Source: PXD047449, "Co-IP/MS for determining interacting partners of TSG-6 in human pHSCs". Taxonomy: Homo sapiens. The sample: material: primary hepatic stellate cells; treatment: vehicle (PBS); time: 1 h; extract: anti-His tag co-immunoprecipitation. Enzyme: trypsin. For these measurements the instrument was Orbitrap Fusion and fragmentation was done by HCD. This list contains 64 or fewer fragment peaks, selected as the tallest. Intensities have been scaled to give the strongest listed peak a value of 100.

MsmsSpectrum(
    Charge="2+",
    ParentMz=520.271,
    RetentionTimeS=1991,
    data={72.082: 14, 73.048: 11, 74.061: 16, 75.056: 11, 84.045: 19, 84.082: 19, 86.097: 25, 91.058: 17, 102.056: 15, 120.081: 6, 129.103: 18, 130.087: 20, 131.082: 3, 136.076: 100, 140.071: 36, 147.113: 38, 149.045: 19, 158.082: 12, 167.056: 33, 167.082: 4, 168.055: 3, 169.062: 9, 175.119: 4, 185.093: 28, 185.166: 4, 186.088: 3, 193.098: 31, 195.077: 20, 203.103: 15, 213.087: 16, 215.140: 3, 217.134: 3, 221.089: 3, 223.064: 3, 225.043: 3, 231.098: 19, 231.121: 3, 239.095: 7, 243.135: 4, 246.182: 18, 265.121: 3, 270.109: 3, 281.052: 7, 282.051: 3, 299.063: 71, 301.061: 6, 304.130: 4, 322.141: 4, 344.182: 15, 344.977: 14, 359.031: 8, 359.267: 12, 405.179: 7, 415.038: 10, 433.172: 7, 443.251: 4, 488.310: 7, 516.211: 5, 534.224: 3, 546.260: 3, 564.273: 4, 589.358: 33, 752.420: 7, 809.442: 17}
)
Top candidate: ETGYTELVK
ID confidence: confident
Other candidates: nothing close
Molecular formula: C46H74N10O17 | Calculated mass: 1038.5233 Da | Bond coverage: 7 of 8 | Protein match: Aspartyl/asparaginyl beta-hydroxylase (ASPH, Q12797) | Protein positions: 580-588 | Organism: Homo sapiens | Neutral mass: 1038.527 Da
Peak annotations: y1 at 147.11, y2 at 246.18, y3 at 359.27, y4 at 488.31, y5 at 589.36, y6 at 752.42, y7 at 809.44, b2 at 231.10, y1-H2O at 129.10, y1-NH3 at 130.09, b2-H2O at 213.09, b3-H2O at 270.11, b4-H2O at 433.17, b5-H2O at 534.22, a1 at 102.06, a2 at 203.10, EL-CO internal at 215.14, EL internal at 243.14, YT internal at 265.12, TGY-H2O internal at 304.13, TGY internal at 322.14, TEL internal at 344.18, TELV internal at 443.25, imm(V) at 72.08, imm(T) at 74.06, imm(E-H2O) at 84.05, imm(K-NH3) at 84.08, imm(L/I) at 86.10, imm(Y) at 136.08